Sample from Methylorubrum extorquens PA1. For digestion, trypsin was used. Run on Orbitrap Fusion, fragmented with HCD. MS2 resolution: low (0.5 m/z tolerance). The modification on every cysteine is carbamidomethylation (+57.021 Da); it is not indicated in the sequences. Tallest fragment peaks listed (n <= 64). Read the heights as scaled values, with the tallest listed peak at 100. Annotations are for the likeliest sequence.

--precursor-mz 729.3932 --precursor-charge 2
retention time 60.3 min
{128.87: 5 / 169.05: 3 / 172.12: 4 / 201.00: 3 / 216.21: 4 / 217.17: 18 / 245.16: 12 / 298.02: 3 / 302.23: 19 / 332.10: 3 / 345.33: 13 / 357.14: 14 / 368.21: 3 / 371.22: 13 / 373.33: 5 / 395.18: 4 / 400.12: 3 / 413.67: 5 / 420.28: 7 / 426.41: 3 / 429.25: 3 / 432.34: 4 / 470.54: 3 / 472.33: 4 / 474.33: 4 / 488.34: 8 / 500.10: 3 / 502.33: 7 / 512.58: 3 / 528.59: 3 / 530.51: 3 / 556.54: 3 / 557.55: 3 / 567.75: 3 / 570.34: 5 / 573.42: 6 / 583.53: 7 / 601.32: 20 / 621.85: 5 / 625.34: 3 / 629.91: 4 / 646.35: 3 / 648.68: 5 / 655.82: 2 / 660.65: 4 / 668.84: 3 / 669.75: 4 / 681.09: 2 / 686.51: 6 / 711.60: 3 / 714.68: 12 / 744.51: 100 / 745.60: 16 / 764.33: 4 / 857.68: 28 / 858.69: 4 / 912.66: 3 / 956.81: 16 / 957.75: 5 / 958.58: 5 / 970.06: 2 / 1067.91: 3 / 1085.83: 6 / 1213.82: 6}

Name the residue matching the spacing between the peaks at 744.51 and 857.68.
The residue mass of leucine or isoleucine (L/I) is 113.08, which matches the gap of 113.17.

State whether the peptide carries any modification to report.
None to report.

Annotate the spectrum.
{"a2": 217.17, "b2": 245.16, "b3": 302.23, "a4": 345.33, "b4": 373.33, "y4": 420.28, "a5": 474.33, "b5": 502.33, "a6": 573.42, "b6-H2O": 583.53, "b6": 601.32, "a7": 686.51, "b7": 714.68, "y7": 744.51, "y7 iso1": 745.60, "y8": 857.68, "y8 iso1": 858.69, "y9": 956.81, "y9 iso1": 957.75, "y10": 1085.83, "y12": 1213.82}

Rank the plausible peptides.
MLGAEVIPVQSGTR
Confidence: confident, 99%
Other contenders: n/a

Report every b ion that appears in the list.
b2, b3, b4, b5, b6 and b7.